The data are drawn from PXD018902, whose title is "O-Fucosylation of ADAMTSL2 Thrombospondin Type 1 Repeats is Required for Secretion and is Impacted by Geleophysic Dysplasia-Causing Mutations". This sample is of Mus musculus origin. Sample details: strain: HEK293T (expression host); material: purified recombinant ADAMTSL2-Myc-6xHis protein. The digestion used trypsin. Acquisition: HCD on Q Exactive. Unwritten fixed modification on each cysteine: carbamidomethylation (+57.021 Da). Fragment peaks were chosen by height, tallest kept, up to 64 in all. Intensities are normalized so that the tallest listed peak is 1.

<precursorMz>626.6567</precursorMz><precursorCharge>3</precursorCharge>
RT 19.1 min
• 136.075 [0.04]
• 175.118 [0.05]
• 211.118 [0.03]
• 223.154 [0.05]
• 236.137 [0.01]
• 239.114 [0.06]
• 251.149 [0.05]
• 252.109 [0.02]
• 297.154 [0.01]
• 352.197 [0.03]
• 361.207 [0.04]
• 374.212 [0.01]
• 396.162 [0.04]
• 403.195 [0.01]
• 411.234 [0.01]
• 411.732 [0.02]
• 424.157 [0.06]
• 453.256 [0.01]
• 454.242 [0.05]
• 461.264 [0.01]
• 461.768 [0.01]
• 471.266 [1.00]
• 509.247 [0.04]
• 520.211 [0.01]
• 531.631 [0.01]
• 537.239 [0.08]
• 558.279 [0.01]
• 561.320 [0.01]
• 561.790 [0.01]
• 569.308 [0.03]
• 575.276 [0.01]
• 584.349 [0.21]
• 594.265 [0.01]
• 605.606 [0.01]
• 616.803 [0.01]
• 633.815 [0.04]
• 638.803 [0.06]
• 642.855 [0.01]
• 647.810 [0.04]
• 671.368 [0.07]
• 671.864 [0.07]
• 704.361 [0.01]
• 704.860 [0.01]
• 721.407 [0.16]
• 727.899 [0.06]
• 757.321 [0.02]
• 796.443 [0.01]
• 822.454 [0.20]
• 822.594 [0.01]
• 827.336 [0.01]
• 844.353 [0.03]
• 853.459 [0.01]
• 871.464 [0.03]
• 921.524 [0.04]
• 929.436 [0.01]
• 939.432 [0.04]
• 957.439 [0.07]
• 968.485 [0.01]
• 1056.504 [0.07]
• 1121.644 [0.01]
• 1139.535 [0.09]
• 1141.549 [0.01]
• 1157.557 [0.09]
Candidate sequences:
#1 GN[+0.9840]NHLGYSLVTHIPAGAR (80%)
#2 GNN[+0.9840]HLGYSLVTHIPAGAR (15%)
The site of the modification is ambiguous.
Organism: Mus musculus
Neutral mass: 1876.948 Da
Fragment annotation (first sequence):
mz,ion
136.075,imm Y
175.118,y1+
211.118,int TH-CO
223.154,int HL-CO
236.137,y5++
239.114,int TH
251.149,int HL
252.109,int NH
297.154,int PAGA
352.197,int THI
361.207,y7++
374.212,y4+
396.162,a4+
411.732,y8++
424.157,b4+
454.242,y5-NH3+
461.264,y9++
461.768,y9++ isotope
471.266,y5+
509.247,a5+
520.211,b5-NH3+
537.239,b5+
561.320,y11++
569.308,y16+++
584.349,y6+
594.265,b6+
638.803,b12-H2O++
642.855,y12++
647.810,b12++
671.368,y13++
671.864,y13++ isotope
704.361,b13++
704.860,b13++ isotope
721.407,y7+
727.899,y14++
757.321,b7+
796.443,y15++
822.454,y8+
827.336,b8-NH3+
844.353,b8+
853.459,y16++
921.524,y9+
939.432,b9-H2O+
957.439,b9+
1056.504,b10+
1121.644,y11+
1139.535,b11-H2O+
1157.557,b11+